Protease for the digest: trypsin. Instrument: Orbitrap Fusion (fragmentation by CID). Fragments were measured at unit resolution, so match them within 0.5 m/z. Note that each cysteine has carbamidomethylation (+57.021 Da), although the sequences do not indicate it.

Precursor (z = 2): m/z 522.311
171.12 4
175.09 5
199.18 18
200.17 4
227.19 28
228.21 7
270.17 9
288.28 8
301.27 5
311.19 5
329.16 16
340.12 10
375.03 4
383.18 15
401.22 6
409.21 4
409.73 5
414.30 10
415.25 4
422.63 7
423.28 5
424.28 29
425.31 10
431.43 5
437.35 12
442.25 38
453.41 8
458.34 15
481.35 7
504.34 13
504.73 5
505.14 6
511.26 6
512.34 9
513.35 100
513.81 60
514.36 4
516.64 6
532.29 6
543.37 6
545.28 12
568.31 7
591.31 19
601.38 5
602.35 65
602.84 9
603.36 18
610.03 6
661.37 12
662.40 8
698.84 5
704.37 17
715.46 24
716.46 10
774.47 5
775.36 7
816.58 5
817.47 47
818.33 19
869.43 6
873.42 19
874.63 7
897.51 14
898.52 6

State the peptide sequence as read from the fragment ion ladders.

The uncharged mass of the precursor at m/z 522.311 (2+) is 1042.607 Da.

y series (read from the C-terminus; start 19.018, water plus a proton):
y1 175.09: +156.07 = R
y2 288.28: +113.19 = L/I
y3 401.22: +112.94 = L/I
y4 458.34: +57.12 = G
y5 545.28: +86.94 = S
y6 602.35: +57.07 = G
y7 715.46: +113.11 = L/I
y8 816.58: +101.12 = T
y9 873.42: +56.84 = G
Last y ion to whole peptide (MH+): 170.19 = possibly A + V, or G + L/I

The b-ion series, read from the N-terminus, with a start of 1.007 (one proton):
b2 171.12: +170.11 = possibly A + V, or G + L/I
b4 329.16: +158.04 = possibly A + S, or G + T
b5 442.25: +113.09 = L/I
b 869.43: +427.18 = a gap of unknown composition
Final b -> MH+ less water: 156.17 = R

These steps get as far as (170.11 Da)GTLGSGLLR, leaving the gaps open. L = Leu or Ile.

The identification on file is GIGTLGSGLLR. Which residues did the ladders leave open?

GI weighs 170.106, for the gap of 170.11.
Its calculated mass is 1042.613 Da, and the precursor gives 1042.607.

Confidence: firm
Identified fragments: 171.12 = b2 | 175.09 = y1 | 270.17 = y2-H2O | 288.28 = y2 | 301.27 = a4 | 311.19 = b4-H2O | 329.16 = b4 | 383.18 = y3-H2O | 401.22 = y3 | 414.30 = a5 | 424.28 = b5-H2O | 425.31 = b5-H2O isotope | 437.35 = y9++ | 442.25 = b5 | 458.34 = y4 | 481.35 = b6-H2O | 513.35 = precursor-H2O++ | 545.28 = y5 | 568.31 = b7-H2O | 602.35 = y6 | 715.46 = y7 | 716.46 = y7 isotope | 816.58 = y8 | 869.43 = b10 | 873.42 = y9